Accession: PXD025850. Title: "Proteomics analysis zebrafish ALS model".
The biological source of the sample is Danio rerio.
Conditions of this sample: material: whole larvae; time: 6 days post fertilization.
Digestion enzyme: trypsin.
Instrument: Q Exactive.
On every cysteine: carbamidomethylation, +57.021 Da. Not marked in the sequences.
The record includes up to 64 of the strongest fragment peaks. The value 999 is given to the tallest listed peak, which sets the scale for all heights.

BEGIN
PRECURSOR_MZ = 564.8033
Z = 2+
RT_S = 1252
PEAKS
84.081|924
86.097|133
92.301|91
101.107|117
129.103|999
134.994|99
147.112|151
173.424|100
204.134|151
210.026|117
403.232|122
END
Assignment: KLASNPDAQGK 90%
Modified residues: none
Calculated monoisotopic mass: 1127.5935 Da
Share of listed intensity explained: 86%
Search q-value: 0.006
Protein match: Serine (Or cysteine) proteinase inhibitor, clade A (Alpha-1 antiproteinase, antitrypsin), member 1, like precursor (serpina1l, A0A8N7V0N1)
Protein positions: 80-90
Species: Danio rerio
Observed mass: 1127.592 Da
Peak assignments:
y1: 147.112
y2: 204.134
y4: 403.232
y1-H2O: 129.103
a1: 101.107
imm K-NH3: 84.081
imm L/I: 86.097